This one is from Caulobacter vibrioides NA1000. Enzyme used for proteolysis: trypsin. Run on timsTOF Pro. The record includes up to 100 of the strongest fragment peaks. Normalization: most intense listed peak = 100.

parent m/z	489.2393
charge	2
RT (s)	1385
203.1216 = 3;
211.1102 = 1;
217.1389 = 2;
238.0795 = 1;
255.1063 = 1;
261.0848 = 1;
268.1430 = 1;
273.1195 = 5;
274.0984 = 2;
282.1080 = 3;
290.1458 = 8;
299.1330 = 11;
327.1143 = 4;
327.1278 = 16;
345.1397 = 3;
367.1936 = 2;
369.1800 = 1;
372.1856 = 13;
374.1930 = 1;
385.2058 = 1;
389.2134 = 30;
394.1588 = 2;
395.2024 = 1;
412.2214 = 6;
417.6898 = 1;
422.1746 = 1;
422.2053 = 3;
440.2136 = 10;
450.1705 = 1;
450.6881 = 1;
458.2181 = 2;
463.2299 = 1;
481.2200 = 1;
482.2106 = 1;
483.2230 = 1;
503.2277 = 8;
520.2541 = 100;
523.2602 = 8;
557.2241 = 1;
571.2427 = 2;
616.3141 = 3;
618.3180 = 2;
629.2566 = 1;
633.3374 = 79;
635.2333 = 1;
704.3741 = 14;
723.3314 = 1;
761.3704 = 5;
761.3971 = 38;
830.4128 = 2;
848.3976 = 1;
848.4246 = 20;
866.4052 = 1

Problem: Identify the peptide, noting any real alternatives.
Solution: ESGALMVDR, probability 99%

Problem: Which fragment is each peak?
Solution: y2 = 290.1458, y3 = 389.2134, y4 = 520.2541, y5 = 633.3374, y6 = 704.3741, y7 = 761.3971, y8 = 848.4246, b4 = 345.1397, b5 = 458.2181, y2-NH3 = 273.1195, y3-NH3 = 372.1856, y4-NH3 = 503.2277, y5-NH3 = 616.3141, y8-H2O = 830.4128, b4-H2O = 327.1278, b5-H2O = 440.2136

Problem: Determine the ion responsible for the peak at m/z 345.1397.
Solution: That's b4 at m/z 345.1397, in other words the first 4 residues (ESGA), charge 1+.